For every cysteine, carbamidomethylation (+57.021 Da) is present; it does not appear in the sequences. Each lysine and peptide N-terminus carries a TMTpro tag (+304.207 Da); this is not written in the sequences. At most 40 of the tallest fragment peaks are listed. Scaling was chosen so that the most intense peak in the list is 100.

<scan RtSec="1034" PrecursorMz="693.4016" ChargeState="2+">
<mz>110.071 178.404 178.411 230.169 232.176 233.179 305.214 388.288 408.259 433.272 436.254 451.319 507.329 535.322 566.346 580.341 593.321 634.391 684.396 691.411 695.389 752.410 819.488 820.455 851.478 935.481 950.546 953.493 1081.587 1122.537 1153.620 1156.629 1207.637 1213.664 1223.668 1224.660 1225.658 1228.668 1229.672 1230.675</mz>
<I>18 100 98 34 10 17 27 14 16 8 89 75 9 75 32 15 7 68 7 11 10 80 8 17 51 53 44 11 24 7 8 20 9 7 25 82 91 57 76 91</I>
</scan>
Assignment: MVVGEDK
ID confidence: very high, 99%
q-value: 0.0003
From protein: Phosphatidate cytidylyltransferase, mitochondrial (TAMM41, Q96BW9)
Position in protein: 192-198
Organism: Homo sapiens
Residues the ladder does not order: none
Fragment annotation: 451.319: y_1 | 566.346: y_2 | 695.389: y_3 | 752.410: y_4 | 851.478: y_5 | 950.546: y_6 | 436.254: b_1 | 535.322: b_2 | 634.391: b_3 | 691.411: b_4 | 820.455: b_5 | 935.481: b_6 | 408.259: a_1 | 507.329: a_2 | 684.396: prec-H2O++ | 305.214: cleaved tag

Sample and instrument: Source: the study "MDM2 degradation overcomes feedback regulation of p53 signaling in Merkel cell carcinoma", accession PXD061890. The sample originates from Homo sapiens. Proteins were proteolysed with trypsin. Spectra were recorded on Orbitrap Fusion Lumos using HCD fragmentation.